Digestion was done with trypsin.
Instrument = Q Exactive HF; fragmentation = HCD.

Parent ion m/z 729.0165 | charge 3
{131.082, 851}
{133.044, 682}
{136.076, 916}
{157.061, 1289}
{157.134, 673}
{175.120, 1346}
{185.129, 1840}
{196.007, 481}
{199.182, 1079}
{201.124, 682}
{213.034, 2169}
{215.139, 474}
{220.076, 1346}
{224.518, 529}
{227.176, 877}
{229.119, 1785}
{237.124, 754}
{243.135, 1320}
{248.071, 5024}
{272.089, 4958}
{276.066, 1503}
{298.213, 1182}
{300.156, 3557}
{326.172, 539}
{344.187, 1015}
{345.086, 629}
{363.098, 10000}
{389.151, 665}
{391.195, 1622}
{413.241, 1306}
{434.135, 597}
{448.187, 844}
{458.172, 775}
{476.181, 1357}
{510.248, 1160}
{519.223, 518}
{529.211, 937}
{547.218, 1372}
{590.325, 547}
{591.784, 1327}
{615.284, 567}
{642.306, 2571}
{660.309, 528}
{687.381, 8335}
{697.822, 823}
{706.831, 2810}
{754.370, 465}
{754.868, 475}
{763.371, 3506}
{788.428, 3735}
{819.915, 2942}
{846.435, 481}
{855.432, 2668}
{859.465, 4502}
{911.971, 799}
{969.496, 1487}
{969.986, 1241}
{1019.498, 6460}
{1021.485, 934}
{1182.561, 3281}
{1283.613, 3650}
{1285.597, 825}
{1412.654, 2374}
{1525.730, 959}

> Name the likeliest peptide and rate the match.
  SC[+57.0215]DLALLETYC[+57.0215]ATPAKSER (prob. 99%)

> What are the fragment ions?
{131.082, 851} n/a
{133.044, 682} imm(C(cam))
{136.076, 916} imm(Y)
{157.061, 1289} n/a
{157.134, 673} int. LA-28
{175.120, 1346} y1
{185.129, 1840} int. LA
{196.007, 481} n/a
{199.182, 1079} int. LL-28
{201.124, 682} int. DL-28
{213.034, 2169} n/a
{215.139, 474} int. LE-28
{220.076, 1346} a2
{224.518, 529} n/a
{227.176, 877} int. LL
{229.119, 1785} int. DL
{237.124, 754} n/a
{243.135, 1320} int. LE
{248.071, 5024} b2
{272.089, 4958} n/a
{276.066, 1503} int. C[+57.0215]D
{298.213, 1182} int. LAL
{300.156, 3557} int. DLA
{326.172, 539} n/a
{344.187, 1015} n/a
{345.086, 629} b3-18
{363.098, 10000} b3
{389.151, 665} int. C[+57.0215]DL
{391.195, 1622} y3
{413.241, 1306} int. DLAL
{434.135, 597} n/a
{448.187, 844} a4
{458.172, 775} b4-18
{476.181, 1357} b4
{510.248, 1160} y9(2+)
{519.223, 518} a5
{529.211, 937} b5-18
{547.218, 1372} b5
{590.325, 547} y5
{591.784, 1327} y10(2+)
{615.284, 567} n/a
{642.306, 2571} y11(2+)
{660.309, 528} b6
{687.381, 8335} y6
{697.822, 823} y12-18(2+)
{706.831, 2810} y12(2+)
{754.370, 465} y13-18(2+)
{754.868, 475} y13-18(2+) M+1
{763.371, 3506} y13(2+)
{788.428, 3735} y7
{819.915, 2942} y14(2+)
{846.435, 481} y15-18(2+)
{855.432, 2668} y15(2+)
{859.465, 4502} y8
{911.971, 799} y16(2+)
{969.496, 1487} y17(2+)
{969.986, 1241} n/a
{1019.498, 6460} y9
{1021.485, 934} n/a
{1182.561, 3281} y10
{1283.613, 3650} y11
{1285.597, 825} n/a
{1412.654, 2374} y12
{1525.730, 959} y13

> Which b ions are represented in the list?
b2, b3, b4, b5 and b6.

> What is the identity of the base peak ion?
The peak at m/z 363.098 comes from b3, that is, the first 3 residues (SCD), charge 1+.

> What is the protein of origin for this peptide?
Insulin-like growth factor 2 (IGF2, P01344), residues 74 to 92.